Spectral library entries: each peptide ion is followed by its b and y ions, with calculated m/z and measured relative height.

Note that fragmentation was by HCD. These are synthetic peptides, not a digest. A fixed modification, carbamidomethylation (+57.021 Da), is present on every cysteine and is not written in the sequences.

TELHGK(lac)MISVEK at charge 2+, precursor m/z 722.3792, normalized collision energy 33
• mz = 147.113 | ab = 1000 | annotation = y1
• mz = 231.098 | ab = 302 | annotation = b2
• mz = 276.155 | ab = 252 | annotation = y2
• mz = 375.224 | ab = 335 | annotation = y3
• mz = 462.256 | ab = 295 | annotation = y4
• mz = 481.241 | ab = 243 | annotation = b4
• mz = 550.792 | ab = 250 | annotation = y9^2
• mz = 869.419 | ab = 332 | annotation = b7
• mz = 963.518 | ab = 466 | annotation = y8
• mz = 982.503 | ab = 223 | annotation = b8

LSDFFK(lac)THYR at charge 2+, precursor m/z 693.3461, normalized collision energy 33
• mz = 175.119 | ab = 444 | annotation = y1
• mz = 201.123 | ab = 194 | annotation = b2
• mz = 316.150 | ab = 365 | annotation = b3
• mz = 338.182 | ab = 326 | annotation = y2
• mz = 388.706 | ab = 59 | annotation = y5^2
• mz = 462.240 | ab = 166 | annotation = y6^2
• mz = 475.241 | ab = 363 | annotation = y3
• mz = 535.775 | ab = 295 | annotation = y7^2
• mz = 576.289 | ab = 728 | annotation = y4
• mz = 593.288 | ab = 115 | annotation = y8^2
• mz = 636.804 | ab = 182 | annotation = y9^2
• mz = 776.405 | ab = 1000 | annotation = y5
• mz = 923.473 | ab = 905 | annotation = y6
• mz = 1070.542 | ab = 427 | annotation = y7
• mz = 1185.569 | ab = 475 | annotation = y8
• mz = 1272.601 | ab = 392 | annotation = y9

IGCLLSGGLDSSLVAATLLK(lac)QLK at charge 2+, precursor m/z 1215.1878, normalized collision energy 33
• mz = 147.113 | ab = 218 | annotation = y1
• mz = 171.113 | ab = 215 | annotation = b2
• mz = 260.197 | ab = 201 | annotation = y2
• mz = 331.143 | ab = 277 | annotation = b3
• mz = 388.255 | ab = 423 | annotation = y3
• mz = 444.228 | ab = 120 | annotation = b4
• mz = 588.372 | ab = 831 | annotation = y4
• mz = 701.456 | ab = 588 | annotation = y5
• mz = 814.540 | ab = 284 | annotation = y6
• mz = 915.587 | ab = 675 | annotation = y7
• mz = 986.624 | ab = 683 | annotation = y8
• mz = 1057.662 | ab = 1000 | annotation = y9
• mz = 1156.730 | ab = 444 | annotation = y10
• mz = 1269.814 | ab = 151 | annotation = y11
• mz = 1356.846 | ab = 229 | annotation = y12
• mz = 1443.878 | ab = 353 | annotation = y13
• mz = 1558.905 | ab = 555 | annotation = y14
• mz = 1671.989 | ab = 187 | annotation = y15
• mz = 1729.011 | ab = 153 | annotation = y16
• mz = 1786.032 | ab = 335 | annotation = y17
• mz = 1873.064 | ab = 612 | annotation = y18
• mz = 1986.148 | ab = 139 | annotation = y19

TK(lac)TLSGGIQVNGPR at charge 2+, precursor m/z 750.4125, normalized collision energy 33
• mz = 175.119 | ab = 278 | annotation = y1
• mz = 272.172 | ab = 291 | annotation = y2
• mz = 302.171 | ab = 533 | annotation = b2
• mz = 329.193 | ab = 34 | annotation = y3
• mz = 359.193 | ab = 78 | annotation = b7^2
• mz = 403.219 | ab = 337 | annotation = b3
• mz = 443.236 | ab = 114 | annotation = y4
• mz = 542.305 | ab = 125 | annotation = y5
• mz = 670.363 | ab = 216 | annotation = y6
• mz = 783.447 | ab = 46 | annotation = y7
• mz = 840.469 | ab = 138 | annotation = y8
• mz = 897.490 | ab = 540 | annotation = y9
• mz = 984.522 | ab = 798 | annotation = y10
• mz = 1097.606 | ab = 474 | annotation = y11
• mz = 1198.654 | ab = 1000 | annotation = y12

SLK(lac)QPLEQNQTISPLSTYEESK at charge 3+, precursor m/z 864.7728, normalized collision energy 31
• mz = 147.113 | ab = 334 | annotation = y1
• mz = 201.123 | ab = 688 | annotation = b2
• mz = 234.145 | ab = 111 | annotation = y2
• mz = 401.239 | ab = 1000 | annotation = b3
• mz = 434.742 | ab = 25 | annotation = b7^2
• mz = 492.230 | ab = 110 | annotation = y4
• mz = 527.259 | ab = 243 | annotation = y9^2
• mz = 529.298 | ab = 578 | annotation = b4
• mz = 555.793 | ab = 88 | annotation = b9^2
• mz = 570.775 | ab = 36 | annotation = y10^2
• mz = 627.317 | ab = 596 | annotation = y11^2
• mz = 655.293 | ab = 204 | annotation = y5
• mz = 739.435 | ab = 72 | annotation = b6
• mz = 756.341 | ab = 301 | annotation = y6
• mz = 843.373 | ab = 312 | annotation = y7
• mz = 868.477 | ab = 70 | annotation = b7
• mz = 875.473 | ab = 98 | annotation = b15^2
• mz = 956.457 | ab = 140 | annotation = y8
• mz = 969.513 | ab = 219 | annotation = b17^2
• mz = 996.536 | ab = 125 | annotation = b8
• mz = 1032.510 | ab = 411 | annotation = y18^2
• mz = 1053.510 | ab = 823 | annotation = y9
• mz = 1096.540 | ab = 69 | annotation = y19^2
• mz = 1110.579 | ab = 21 | annotation = b9
• mz = 1115.566 | ab = 232 | annotation = b19^2
• mz = 1140.542 | ab = 842 | annotation = y10
• mz = 1196.598 | ab = 302 | annotation = y20^2
• mz = 1223.603 | ab = 63 | annotation = b21^2
• mz = 1238.638 | ab = 68 | annotation = b10
• mz = 1253.626 | ab = 111 | annotation = y11
• mz = 1339.685 | ab = 344 | annotation = b11
• mz = 1354.674 | ab = 125 | annotation = y12

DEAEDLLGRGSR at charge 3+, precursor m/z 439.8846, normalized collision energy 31
• mz = 175.119 | ab = 95 | annotation = y1
• mz = 238.140 | ab = 4 | annotation = y4^2
• mz = 245.077 | ab = 262 | annotation = b2
• mz = 262.151 | ab = 1 | annotation = y2
• mz = 266.651 | ab = 61 | annotation = y5^2
• mz = 316.114 | ab = 76 | annotation = b3
• mz = 319.172 | ab = 25 | annotation = y3
• mz = 323.193 | ab = 71 | annotation = y6^2
• mz = 379.735 | ab = 246 | annotation = y7^2
• mz = 437.249 | ab = 245 | annotation = y8^2
• mz = 475.274 | ab = 2 | annotation = y4
• mz = 500.241 | ab = 3 | annotation = b9^2
• mz = 501.770 | ab = 345 | annotation = y9^2
• mz = 532.295 | ab = 7 | annotation = y5
• mz = 537.289 | ab = 1000 | annotation = y10^2
• mz = 601.810 | ab = 26 | annotation = y11^2
• mz = 645.379 | ab = 20 | annotation = y6
• mz = 873.490 | ab = 1 | annotation = y8